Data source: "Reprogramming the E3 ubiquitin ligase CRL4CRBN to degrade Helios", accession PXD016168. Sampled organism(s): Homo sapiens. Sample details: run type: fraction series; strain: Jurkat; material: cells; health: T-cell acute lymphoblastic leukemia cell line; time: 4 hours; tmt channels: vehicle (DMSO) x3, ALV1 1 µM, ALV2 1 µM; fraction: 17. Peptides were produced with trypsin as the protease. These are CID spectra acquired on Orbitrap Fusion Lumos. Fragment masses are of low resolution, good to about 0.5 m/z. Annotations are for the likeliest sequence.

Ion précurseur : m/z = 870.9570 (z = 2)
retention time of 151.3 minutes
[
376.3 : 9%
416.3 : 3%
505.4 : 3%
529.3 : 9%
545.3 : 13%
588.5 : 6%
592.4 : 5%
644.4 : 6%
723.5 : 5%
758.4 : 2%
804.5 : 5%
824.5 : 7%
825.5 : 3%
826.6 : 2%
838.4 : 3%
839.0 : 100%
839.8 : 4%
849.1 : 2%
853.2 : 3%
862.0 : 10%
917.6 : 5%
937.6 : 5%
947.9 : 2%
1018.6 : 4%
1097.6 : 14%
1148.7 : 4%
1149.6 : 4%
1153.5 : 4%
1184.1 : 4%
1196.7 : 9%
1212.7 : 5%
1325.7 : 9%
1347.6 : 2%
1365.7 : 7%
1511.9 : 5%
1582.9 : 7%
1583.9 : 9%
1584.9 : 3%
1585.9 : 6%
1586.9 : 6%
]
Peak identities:
y(1) +K(+229.16): 376.3
y(2) +E: 505.4
y(3) +S: 592.4
y(4) +M: 723.5
y(5) +T: 824.5
y(6) +L: 937.6
y(7) +C(+57.02): 1097.6
y(8) +V: 1196.7
y(9) +E: 1325.7
b(1) +(+229.16)-W: 416.3
b(2) +E: 545.3
b(3) +V: 644.4
b(4) +C(+57.02): 804.5
b(5) +L: 917.6
b(6) +T: 1018.6
b(7) +M: 1149.6
b(9) +SE: 1365.7
b(9)-H2O: 1347.6
p-H2O(2+): 862.0
y(5) iso1: 825.5
Candidate peptides:
1. (+229.16)-WEVC(+57.02)LTMSEK(+229.16) 0.99
Mods: a TMT 6/10/11-plex tag on the N-terminus, carbamidomethylation on C4 and a TMT 6/10/11-plex tag on K10; Calculated monoisotopic mass: 1739.8992 Da; Share of listed intensity explained: 41%; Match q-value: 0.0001; Source protein: DNA topoisomerase 2-alpha (TOP2A, P11388); Residues: 297-306; Protein's organism: Homo sapiens; Measured neutral mass: 1739.899 Da; Residues the ladder does not order: none